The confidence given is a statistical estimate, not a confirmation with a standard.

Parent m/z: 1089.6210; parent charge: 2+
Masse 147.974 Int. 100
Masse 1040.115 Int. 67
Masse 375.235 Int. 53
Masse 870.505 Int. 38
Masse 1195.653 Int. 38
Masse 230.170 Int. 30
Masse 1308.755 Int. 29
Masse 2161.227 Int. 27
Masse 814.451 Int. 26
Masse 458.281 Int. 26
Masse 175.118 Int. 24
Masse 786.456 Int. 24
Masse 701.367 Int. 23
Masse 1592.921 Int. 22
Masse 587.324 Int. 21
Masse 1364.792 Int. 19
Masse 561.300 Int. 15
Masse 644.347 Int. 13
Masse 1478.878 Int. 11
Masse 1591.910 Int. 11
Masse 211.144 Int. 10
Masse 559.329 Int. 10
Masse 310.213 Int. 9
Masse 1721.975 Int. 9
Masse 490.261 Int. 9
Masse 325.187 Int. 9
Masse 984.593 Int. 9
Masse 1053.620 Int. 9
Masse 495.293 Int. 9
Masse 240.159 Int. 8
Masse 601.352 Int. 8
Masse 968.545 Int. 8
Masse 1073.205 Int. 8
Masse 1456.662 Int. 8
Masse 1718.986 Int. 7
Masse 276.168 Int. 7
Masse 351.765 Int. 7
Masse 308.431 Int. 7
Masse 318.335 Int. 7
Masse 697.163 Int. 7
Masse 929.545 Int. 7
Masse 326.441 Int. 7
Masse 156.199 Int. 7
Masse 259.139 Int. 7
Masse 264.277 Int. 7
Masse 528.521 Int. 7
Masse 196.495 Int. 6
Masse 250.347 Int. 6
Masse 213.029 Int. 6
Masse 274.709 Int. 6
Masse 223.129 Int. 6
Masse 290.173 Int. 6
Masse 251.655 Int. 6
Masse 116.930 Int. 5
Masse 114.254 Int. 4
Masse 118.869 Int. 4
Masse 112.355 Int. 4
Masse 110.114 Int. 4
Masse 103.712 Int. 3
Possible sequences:
1. (tmt)-K(succ)EGGLGPLNIPLVADVTR, 90%
PTMs: a TMT 6/10/11-plex tag on the N-terminus and succinylation on K1 | Share of listed intensity explained: 48% | Bonds covered: 12 of 17 | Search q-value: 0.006 | Protein match: Peroxiredoxin-2 (PRDX2, A0A8C0TLA1) | Observed mass: 2177.227 Da
Identified fragments: {"175.118": "y1+", "276.168": "y2+", "375.235": "y3+", "490.261": "y4+", "561.300": "y5+", "870.505": "y8+", "1364.792": "y13+", "1591.910": "y16+", "458.281": "b1+", "587.324": "b2+", "644.347": "b3+", "701.367": "b4+", "814.451": "b5+", "1195.653": "b9+", "259.139": "y2-NH3+", "559.329": "a2+", "786.456": "a5+", "211.144": "int PL", "310.213": "int PLV", "325.187": "int PLN", "230.170": "whole tag"}

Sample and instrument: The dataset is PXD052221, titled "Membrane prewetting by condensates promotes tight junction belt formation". Sample from Canis lupus familiaris. Sample details: strain: MDCK-II. Digestion of the proteins employed trypsin. MS/MS acquired on Orbitrap Fusion Lumos.